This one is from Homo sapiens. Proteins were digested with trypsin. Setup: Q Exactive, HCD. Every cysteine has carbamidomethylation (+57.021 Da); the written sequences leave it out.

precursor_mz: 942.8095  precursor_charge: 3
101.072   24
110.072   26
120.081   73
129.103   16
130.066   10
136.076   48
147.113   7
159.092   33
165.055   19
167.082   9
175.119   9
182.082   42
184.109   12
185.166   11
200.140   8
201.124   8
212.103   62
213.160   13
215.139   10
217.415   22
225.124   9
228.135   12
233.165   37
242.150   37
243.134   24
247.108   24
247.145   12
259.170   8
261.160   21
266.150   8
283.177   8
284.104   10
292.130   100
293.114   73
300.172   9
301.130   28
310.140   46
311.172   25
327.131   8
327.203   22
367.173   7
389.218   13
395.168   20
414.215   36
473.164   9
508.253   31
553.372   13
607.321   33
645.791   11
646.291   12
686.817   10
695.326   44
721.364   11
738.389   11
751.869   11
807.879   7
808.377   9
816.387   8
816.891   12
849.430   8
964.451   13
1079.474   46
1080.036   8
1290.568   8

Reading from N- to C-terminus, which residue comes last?
Tyrosine (Y)

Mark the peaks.
ion	m/z
immonium Q	101.072
immonium H	110.072
immonium F	120.081
immonium Y	136.076
immonium W	159.092
y1	182.082
internal-PN-CO	184.109
internal-LV-CO	185.166
internal-NL-CO	200.140
internal-PN	212.103
internal-LV	213.160
internal-LE-CO	215.139
internal-LE-H2O	225.124
internal-NL	228.135
internal-FI-CO	233.165
internal-IQ	242.150
internal-LE	243.134
internal-VF	247.145
internal-FI	261.160
y2-H2O	292.130
y2-NH3	293.114
internal-IW	300.172
internal-WN	301.130
y2	310.140
internal-PNV	311.172
internal-DPN	327.131
internal-LVN	327.203
a4	367.173
internal-FIQ	389.218
b4	395.168
internal-IWN	414.215
internal-NQDD	473.164
b5	508.253
b6	607.321
b12++	645.791
b12++ 13C	646.291
b13-NH3++	686.817
b13++	695.326
b7	721.364
b14++	751.869
b15-NH3++	807.879
b15-NH3++ 13C	808.377
b15++	816.387
b15++ 13C	816.891
b8	849.430
b9	964.451
b10	1079.474
b12	1290.568

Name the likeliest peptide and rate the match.
DAAHLVNQDDPNVLEIWNLVFIQY (0.99)

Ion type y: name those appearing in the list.
y1 and y2.